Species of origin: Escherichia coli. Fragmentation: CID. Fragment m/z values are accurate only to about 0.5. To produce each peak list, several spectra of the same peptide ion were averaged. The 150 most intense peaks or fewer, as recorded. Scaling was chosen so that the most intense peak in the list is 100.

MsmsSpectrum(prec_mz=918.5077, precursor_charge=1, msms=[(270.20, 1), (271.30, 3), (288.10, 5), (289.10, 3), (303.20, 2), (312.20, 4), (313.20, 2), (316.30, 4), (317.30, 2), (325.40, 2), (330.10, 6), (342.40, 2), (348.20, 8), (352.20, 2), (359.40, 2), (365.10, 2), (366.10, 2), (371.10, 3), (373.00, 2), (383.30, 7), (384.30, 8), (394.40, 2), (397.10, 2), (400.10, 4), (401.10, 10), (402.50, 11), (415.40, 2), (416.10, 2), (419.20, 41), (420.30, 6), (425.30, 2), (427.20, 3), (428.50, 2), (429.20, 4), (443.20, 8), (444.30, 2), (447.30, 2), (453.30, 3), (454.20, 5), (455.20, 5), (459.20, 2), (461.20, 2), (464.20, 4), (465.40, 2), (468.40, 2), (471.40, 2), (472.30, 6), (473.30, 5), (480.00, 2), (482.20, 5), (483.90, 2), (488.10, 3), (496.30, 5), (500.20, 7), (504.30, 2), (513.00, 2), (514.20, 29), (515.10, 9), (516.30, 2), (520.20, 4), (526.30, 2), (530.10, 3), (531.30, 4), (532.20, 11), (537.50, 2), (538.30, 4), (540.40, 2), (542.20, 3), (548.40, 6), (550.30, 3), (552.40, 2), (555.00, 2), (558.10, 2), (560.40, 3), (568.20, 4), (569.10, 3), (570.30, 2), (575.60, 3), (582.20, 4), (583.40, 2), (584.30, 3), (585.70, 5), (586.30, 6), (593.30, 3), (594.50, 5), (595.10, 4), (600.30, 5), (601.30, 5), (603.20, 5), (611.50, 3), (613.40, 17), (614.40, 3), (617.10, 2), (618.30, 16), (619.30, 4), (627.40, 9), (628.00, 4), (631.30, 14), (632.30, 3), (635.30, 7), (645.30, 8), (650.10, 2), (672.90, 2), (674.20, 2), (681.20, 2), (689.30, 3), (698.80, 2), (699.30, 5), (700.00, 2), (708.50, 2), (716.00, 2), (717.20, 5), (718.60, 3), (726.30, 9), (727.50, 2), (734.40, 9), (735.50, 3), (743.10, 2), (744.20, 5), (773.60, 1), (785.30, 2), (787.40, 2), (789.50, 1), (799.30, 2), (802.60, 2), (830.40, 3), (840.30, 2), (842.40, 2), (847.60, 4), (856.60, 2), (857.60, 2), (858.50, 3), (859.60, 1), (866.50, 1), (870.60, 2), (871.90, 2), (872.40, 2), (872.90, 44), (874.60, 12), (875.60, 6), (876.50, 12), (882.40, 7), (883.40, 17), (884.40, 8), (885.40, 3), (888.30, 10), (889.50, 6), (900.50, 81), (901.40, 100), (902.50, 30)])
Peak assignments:
401.10: y3-H2O+
419.20: y3+
420.30: y3+ iso1
613.40: b6-H2O+
614.40: b6-H2O+ iso1
618.30: y5-NH3+
619.30: y5-NH3+ iso1
631.30: b6+
632.30: b6+ iso1
726.30: b7-H2O+
734.40: y6+
735.50: y6+ iso1
900.50: prec-H2O+
901.40: prec-NH3+
Candidate: ALVSEMLR, probability 99%
Chemical formula: C39H71N11O12S | Calculated mass: 917.5004 Da | Protein: Gamma-glutamyl phosphate reductase (proA, P07004)